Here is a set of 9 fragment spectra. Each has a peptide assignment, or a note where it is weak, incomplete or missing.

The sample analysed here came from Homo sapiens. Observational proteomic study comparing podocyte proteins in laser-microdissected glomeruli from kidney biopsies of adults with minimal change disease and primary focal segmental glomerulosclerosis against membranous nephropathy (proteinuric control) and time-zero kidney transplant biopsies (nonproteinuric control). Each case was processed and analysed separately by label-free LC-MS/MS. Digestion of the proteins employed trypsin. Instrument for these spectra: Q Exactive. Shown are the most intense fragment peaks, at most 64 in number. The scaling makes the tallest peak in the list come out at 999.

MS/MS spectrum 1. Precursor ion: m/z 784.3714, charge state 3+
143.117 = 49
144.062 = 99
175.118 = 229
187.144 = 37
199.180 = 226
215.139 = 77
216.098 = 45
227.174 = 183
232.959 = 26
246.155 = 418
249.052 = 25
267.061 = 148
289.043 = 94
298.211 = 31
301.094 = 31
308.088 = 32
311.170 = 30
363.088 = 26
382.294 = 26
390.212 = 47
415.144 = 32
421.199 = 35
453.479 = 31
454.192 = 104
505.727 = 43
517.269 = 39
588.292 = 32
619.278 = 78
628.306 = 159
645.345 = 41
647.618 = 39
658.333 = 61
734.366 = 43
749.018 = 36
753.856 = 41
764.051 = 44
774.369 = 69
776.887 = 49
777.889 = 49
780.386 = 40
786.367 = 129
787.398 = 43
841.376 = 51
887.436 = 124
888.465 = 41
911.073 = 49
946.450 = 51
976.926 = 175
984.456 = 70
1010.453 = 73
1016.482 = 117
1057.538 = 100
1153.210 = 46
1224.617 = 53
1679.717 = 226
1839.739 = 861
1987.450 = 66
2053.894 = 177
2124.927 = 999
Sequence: LLATLC[Carbamidomethyl]SAEVC[Carbamidomethyl]QC[Carbamidomethyl]AEGK[Dimethyl]C[Carbamidomethyl]PR
Probability correct: 40%
Precursor neutral mass: 2350.092 Da
Explained peaks: y1 at 175.12, internal TL-CO at 187.14, a2 at 199.18, internal TL at 215.14, b2 at 227.17, b3 at 298.21, y5 at 645.35, y16²⁺ at 976.93, y14 at 1679.72, y15 at 1839.74, y17 at 2053.89, y18 at 2124.93

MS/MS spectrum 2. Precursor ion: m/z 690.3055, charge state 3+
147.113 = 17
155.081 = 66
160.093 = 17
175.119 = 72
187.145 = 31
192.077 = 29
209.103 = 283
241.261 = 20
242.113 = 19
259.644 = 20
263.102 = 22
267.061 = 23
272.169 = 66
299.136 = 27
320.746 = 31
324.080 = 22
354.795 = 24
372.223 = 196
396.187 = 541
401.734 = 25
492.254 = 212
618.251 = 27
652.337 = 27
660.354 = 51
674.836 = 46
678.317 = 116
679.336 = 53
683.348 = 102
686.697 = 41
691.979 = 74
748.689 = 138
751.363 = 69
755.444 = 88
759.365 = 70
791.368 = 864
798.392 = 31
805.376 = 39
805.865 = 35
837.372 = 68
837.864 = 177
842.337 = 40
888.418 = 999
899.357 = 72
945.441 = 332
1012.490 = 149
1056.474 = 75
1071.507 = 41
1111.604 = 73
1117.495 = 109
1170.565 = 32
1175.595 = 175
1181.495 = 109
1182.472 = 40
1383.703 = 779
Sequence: GPP[Oxidation]GAP[Oxidation]GEM[Oxidation]GPQGPP[Oxidation]GEP[Oxidation]GFR
Probability correct: 70%
Precursor neutral mass: 2067.895 Da
Explained peaks: b2 at 155.08, y1 at 175.12, internal P[Oxidation]GA at 242.11, internal GAP[Oxidation]G at 299.14, b5 at 396.19, y4 at 492.25, y6 at 678.32, y7 at 791.37, y16²⁺ at 837.37, b9 at 842.34, y8 at 888.42, b10 at 899.36, y9 at 945.44, y10-NH3 at 1056.47, b13-CH4SO at 1117.50, y11 at 1170.57, b13 at 1181.50

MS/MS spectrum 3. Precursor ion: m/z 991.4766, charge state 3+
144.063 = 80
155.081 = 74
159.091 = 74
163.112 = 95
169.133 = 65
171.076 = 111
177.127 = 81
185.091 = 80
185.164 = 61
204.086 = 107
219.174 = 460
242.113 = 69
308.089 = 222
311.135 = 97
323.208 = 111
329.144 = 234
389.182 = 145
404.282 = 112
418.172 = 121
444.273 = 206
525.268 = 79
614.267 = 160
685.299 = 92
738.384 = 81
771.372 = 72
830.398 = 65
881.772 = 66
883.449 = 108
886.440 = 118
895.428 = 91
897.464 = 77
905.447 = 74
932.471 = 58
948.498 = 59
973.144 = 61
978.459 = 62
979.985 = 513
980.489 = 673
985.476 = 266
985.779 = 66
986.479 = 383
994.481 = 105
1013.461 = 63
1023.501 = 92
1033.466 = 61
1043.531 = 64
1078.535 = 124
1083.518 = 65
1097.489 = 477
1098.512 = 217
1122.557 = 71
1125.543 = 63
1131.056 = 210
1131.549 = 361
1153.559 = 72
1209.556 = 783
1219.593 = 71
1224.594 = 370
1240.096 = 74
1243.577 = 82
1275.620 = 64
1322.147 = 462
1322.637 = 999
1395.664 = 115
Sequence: SPGSPVGEGTGSPPKWQ[Deamidated]IGEQEFEALMR
Probability correct: 55%
Alternative assignments: SPGSPVGEGTGSPPKWQIGEQEFEALMR isolated at M+1 (confidence 30%)
Precursor neutral mass: 2971.408 Da
Explained peaks, taking the likeliest candidate: internal PG at 155.08, Imm-W at 159.09, b2 at 185.09, b3 at 242.11, b4-H2O at 311.14, internal PPK at 323.21, b4 at 329.14, b6 at 525.27, y14²⁺ at 883.45, y7 at 895.43, y16²⁺ at 980.49, precursor-H2O³⁺ at 985.48, b12 at 1013.46, y8 at 1023.50, y20-H2O²⁺ at 1122.56, y20²⁺ at 1131.55, y10 at 1209.56, y22²⁺ at 1224.59, y11 at 1322.64

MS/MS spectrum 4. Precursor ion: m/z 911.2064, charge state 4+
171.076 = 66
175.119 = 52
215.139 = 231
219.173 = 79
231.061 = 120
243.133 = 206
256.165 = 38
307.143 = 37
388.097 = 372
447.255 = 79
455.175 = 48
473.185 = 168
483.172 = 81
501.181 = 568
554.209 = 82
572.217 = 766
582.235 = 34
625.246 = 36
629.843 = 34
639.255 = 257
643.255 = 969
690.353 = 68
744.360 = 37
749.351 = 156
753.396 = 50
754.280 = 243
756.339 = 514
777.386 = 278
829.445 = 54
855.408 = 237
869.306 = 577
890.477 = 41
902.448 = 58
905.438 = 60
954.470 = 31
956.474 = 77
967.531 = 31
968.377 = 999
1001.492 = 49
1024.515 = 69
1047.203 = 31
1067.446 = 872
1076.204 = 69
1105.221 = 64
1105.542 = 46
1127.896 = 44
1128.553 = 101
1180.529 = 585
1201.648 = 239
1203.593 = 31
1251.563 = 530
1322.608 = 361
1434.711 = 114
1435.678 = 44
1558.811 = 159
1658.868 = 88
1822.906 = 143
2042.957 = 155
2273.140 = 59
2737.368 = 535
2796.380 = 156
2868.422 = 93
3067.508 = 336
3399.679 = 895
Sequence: IESSSASLAN[Deamidated]GHTLDLNC[Carbamidomethyl]LVASQAPHTITWYKR
Probability correct: 85%
PTMs: deamidation on N10 and carbamidomethylation on C18
Explained intensity: 19%
Precursor neutral mass: 3640.796 Da
Order not fixed by the main ion series: I1-E2, S3-A6, S7-L8, N10-L14, D15-L19, A21-A24, P25-H26, T27-I28, T29-K32
Explained peaks: y1 at 175.12, a2 at 215.14, b2 at 243.13, y5 at 753.40, y14²⁺ at 829.45, y25³⁺ at 956.47, y7 at 967.53, y19-NH3²⁺ at 1128.55, y9 at 1201.65, y13 at 1558.81, y19 at 2273.14, y24 at 2796.38, y27 at 3067.51, y31 at 3399.68

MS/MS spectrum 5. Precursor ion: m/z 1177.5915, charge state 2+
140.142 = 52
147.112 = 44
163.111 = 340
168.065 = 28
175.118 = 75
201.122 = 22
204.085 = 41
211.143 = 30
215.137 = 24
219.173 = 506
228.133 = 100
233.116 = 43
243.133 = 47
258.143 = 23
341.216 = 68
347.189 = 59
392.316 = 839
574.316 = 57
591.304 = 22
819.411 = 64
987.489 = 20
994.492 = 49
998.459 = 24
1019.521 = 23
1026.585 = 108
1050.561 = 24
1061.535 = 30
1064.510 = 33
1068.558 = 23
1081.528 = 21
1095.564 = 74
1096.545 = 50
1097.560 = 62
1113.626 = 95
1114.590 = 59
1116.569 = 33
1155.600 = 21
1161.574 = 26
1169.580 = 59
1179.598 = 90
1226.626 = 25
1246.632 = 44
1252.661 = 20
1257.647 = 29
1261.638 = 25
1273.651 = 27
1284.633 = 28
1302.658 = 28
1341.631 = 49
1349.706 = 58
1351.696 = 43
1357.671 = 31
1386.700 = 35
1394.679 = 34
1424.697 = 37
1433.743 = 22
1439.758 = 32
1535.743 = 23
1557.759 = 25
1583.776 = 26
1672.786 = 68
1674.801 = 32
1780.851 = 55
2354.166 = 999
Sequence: LNLLDLDYELAEQLDNIAEK with a sodium ion in place of a proton (+21.982 Da); the site is not settled
Probability correct: 40%
Precursor neutral mass: 2353.168 Da
Explained peaks: y1 at 147.11, b2 at 228.13, y2-H2O at 258.14, b3 at 341.22, y3 at 347.19, y5 at 574.32, y17-H2O²⁺ at 998.46, y9 at 1081.53, b11 at 1273.65, y12 at 1394.68, b12 at 1424.70, b13-NH3 at 1535.74, y13 at 1557.76, y14 at 1672.79, b15 at 1780.85, precursor at 2354.17

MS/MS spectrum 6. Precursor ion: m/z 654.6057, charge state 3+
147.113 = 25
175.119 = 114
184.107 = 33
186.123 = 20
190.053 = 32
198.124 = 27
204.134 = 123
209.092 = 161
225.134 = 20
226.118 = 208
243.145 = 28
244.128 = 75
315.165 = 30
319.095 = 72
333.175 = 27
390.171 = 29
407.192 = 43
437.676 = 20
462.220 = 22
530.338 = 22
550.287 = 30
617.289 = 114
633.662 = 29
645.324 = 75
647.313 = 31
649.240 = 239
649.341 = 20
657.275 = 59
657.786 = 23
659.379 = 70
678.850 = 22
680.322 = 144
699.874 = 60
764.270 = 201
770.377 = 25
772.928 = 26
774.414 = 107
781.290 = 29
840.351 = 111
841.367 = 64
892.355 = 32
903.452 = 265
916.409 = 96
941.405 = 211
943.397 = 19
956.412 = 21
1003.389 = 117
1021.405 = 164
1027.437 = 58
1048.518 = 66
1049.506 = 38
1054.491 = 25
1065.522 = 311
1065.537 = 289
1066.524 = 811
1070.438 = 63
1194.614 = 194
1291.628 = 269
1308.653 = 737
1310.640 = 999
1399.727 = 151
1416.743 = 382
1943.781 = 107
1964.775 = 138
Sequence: C[Carbamidomethyl]C[Carbamidomethyl]K[Methyl]ADDKETC[Carbamidomethyl]FAEEGK
Probability correct: 70%
Alternative assignments: C[Carbamidomethyl]C[Carbamidomethyl]KAD[Methyl]DKETC[Carbamidomethyl]FAEEGK (confidence 20%)
Precursor neutral mass: 1960.795 Da
Explained peaks, taking the likeliest candidate: y1 at 147.11, y2-H2O at 186.12, y2 at 204.13, y3-H2O at 315.17, y3 at 333.18, b7-H2O²⁺ at 437.68, y4 at 462.22, b5 at 649.24, y11²⁺ at 657.28, y6 at 680.32, b6 at 764.27, y7 at 840.35, b7 at 892.36, y8 at 941.41, b8-H2O at 1003.39, b8 at 1021.41, y9 at 1070.44

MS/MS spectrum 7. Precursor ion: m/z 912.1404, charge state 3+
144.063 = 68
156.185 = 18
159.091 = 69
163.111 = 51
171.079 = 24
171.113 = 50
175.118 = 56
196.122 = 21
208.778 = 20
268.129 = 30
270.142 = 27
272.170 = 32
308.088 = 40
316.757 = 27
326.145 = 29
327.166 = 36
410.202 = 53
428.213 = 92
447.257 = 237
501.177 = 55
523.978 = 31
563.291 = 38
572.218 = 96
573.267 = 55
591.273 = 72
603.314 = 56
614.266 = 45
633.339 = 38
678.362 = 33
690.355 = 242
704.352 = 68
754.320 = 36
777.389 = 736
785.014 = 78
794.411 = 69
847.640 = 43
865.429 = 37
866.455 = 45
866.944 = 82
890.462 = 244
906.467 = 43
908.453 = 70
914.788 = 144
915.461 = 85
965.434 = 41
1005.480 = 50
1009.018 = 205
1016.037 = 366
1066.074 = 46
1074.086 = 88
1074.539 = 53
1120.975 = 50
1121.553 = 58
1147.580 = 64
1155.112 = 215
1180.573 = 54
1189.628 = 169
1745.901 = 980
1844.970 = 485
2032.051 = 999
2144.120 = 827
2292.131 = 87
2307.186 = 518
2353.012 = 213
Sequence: TPSAAYLWVGTGASEAE[Methyl]K[Methyl]TGAQELLR
Probability correct: 10%
Alternative assignments: TPSAAYLWVGTGASEAEK[Methyl]TGAQE[Methyl]LLR (confidence 10%); TPSAAYLWVGTGASE[Methyl]AEK[Methyl]TGAQELLR (confidence 10%)
Precursor neutral mass: 2733.399 Da
Explained peaks, taking the likeliest candidate: Imm-W at 159.09, a2 at 171.11, y1 at 175.12, b3-H2O at 268.13, internal PSAA at 327.17, b5-H2O at 410.20, b5 at 428.21, b6-H2O at 573.27, b6 at 591.27, internal PSAAYL at 603.31, y12-NH3²⁺ at 678.36, b7 at 704.35, y15²⁺ at 794.41, precursor-NH3³⁺ at 906.47, b18-H2O²⁺ at 915.46, y19²⁺ at 1016.04, b11 at 1147.58, y22²⁺ at 1189.63, y17 at 1745.90, y18 at 1844.97, y20 at 2144.12, y21 at 2307.19

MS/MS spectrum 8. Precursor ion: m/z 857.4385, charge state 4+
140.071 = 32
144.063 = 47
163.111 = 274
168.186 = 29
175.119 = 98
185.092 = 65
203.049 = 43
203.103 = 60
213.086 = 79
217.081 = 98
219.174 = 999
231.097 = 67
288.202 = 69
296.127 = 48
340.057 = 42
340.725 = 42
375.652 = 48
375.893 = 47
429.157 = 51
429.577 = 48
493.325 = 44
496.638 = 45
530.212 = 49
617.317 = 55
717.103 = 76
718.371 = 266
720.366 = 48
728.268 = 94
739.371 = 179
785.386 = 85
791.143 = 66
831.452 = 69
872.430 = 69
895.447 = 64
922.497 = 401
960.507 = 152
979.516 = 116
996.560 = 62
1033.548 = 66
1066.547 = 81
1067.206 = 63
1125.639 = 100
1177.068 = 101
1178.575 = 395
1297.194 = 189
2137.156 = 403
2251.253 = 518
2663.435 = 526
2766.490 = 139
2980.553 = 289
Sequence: no confident match
Precursor neutral mass: 3425.725 Da

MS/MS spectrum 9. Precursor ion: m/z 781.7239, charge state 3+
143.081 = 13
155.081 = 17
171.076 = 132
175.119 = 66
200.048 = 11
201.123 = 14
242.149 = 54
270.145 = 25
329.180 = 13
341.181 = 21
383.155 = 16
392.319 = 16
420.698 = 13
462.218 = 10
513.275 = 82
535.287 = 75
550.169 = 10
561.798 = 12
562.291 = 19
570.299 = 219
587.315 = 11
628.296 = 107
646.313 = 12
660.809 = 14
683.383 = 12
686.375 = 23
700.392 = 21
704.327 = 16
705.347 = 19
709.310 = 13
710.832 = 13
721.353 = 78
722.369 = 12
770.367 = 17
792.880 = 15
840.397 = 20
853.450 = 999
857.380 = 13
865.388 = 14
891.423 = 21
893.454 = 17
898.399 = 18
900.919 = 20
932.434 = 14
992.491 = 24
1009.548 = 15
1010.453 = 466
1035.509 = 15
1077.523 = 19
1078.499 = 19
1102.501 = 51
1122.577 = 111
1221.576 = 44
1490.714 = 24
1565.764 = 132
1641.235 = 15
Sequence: GEPGPP[Oxidation]GLP[Oxidation]GSVGSP[Oxidation]GVP[Oxidation]GIGPP[Oxidation]GAR
Probability correct: 20%
Alternative assignments: GEP[Oxidation]GPPGLP[Oxidation]GSVGSP[Oxidation]GVP[Oxidation]GIGPP[Oxidation]GAR (confidence 15%)
Precursor neutral mass: 2342.150 Da
Explained peaks, taking the likeliest candidate: internal P[Oxidation]G-CO at 143.08, internal PG at 155.08, internal P[Oxidation]G at 171.08, y1 at 175.12, internal P[Oxidation]GV at 270.15, internal GLP[Oxidation]G at 341.18, y5 at 513.28, internal PGPP[Oxidation]GL at 535.29, y12²⁺ at 561.80, y6 at 570.30, y7 at 683.38, b8 at 721.35, y9 at 853.45, b10 at 891.42, y11 at 1009.55, b12 at 1077.52, y12 at 1122.58, b14 at 1221.58, b17 at 1490.71